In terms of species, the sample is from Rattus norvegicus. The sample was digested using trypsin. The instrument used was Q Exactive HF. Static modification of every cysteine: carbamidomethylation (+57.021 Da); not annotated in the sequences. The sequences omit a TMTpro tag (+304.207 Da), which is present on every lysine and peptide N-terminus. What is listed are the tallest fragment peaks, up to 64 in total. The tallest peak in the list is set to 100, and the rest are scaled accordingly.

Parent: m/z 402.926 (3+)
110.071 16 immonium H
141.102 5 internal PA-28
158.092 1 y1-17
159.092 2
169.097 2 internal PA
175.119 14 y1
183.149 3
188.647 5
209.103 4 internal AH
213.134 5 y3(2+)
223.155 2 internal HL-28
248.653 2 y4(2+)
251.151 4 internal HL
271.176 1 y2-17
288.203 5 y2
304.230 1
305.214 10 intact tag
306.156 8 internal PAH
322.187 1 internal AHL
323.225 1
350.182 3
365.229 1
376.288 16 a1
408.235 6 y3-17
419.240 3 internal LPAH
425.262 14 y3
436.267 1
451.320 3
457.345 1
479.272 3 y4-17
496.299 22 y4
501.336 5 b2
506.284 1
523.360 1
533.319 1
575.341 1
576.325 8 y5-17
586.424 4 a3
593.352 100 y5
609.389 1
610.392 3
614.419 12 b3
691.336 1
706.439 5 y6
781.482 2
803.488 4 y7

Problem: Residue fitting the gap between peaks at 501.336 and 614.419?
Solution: The separation is 113.083, consistent with leucine or isoleucine (L/I) at residue mass 113.084.

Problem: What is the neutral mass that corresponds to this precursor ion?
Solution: That works out to 1205.756 Da: (m/z − 1.00728) × 3.

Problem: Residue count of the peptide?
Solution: A total of 8 residues.

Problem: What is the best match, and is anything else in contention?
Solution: VPLPAHLR
How sure: 99%

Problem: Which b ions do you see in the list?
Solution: b2 and b3.

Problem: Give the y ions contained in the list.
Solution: y1, y2, y3, y4, y5, y6 and y7.

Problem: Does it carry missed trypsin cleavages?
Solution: No.